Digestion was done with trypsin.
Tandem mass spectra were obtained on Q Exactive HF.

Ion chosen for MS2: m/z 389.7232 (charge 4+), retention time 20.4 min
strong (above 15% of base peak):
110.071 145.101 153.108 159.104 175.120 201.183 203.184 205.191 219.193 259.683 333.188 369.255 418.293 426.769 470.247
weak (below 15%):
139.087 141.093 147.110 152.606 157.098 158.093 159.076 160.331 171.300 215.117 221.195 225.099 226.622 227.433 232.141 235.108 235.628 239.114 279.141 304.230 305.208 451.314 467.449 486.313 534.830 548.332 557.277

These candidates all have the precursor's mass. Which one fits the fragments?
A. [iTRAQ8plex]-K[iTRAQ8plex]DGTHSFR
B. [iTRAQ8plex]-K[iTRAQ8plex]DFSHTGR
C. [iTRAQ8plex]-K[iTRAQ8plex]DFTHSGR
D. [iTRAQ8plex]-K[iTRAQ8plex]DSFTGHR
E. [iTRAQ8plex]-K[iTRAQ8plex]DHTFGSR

B, sequence [iTRAQ8plex]-K[iTRAQ8plex]DFSHTGR. Matching the b and y ions to the spectrum gives 3 for A, 9 for B, 6 for C, 5 for D and 3 for E.

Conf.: very high, 99%
Interpreted peaks:
imm H	110.071
y(1)-NH3	158.093
internal-TG	159.076
y(1)	175.120
y(2)-NH3	215.117
internal-SH	225.099
y(4)-H2O++	226.622
y(2)	232.141
internal-FS	235.108
y(4)++	235.628
internal-HT	239.114
y(5)++	279.141
y(3)	333.188
b(1)++	369.255
b(2)++	426.769
y(4)	470.247
y(5)	557.277